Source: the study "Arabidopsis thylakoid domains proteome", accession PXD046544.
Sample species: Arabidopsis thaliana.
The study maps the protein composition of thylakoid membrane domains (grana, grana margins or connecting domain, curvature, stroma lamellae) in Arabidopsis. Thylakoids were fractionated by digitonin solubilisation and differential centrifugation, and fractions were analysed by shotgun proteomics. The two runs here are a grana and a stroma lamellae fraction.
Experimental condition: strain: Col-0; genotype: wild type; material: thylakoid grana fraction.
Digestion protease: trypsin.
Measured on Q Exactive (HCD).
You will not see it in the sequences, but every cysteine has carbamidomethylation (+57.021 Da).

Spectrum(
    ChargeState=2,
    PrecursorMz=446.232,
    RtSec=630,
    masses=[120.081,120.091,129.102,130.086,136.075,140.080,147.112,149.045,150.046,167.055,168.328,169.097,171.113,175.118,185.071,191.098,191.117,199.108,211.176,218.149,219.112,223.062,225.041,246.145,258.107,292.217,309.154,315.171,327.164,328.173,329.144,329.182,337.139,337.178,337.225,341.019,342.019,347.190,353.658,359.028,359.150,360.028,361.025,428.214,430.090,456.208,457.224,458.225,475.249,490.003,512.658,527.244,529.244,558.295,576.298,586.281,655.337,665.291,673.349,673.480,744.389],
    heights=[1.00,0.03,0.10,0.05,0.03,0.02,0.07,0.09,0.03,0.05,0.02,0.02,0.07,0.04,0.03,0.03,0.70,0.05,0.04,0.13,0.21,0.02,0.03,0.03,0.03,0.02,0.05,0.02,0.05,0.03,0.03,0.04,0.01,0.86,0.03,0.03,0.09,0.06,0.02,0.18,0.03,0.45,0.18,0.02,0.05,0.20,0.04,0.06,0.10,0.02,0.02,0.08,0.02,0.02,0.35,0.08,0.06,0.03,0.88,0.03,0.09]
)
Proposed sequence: FAPTQEAK (confidence 0.99)
Modified residues: none; Elemental formula: C40H62N10O13; Calculated monoisotopic mass: 890.4498 Da; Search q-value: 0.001; Termini: one end was not made by the enzyme
Ion assignments: 120.08 = F immonium; 129.10 = y1-18; 130.09 = y1-17; 147.11 = y1; 169.10 = AP internal; 171.11 = PT-28 internal; 191.12 = a2; 199.11 = PT internal; 218.15 = y2; 219.11 = b2; 258.11 = QE internal; 309.15 = PTQ-18 internal; 327.16 = PTQ internal; 328.17 = y6-18(2+); 329.14 = QEA internal; 329.18 = y3-18; 337.18 = y6(2+); 347.19 = y3; 456.21 = PTQE internal; 458.23 = y4-17; 475.25 = y4; 527.24 = PTQEA internal; 576.30 = y5; 655.34 = y6-18; 673.35 = y6; 744.39 = y7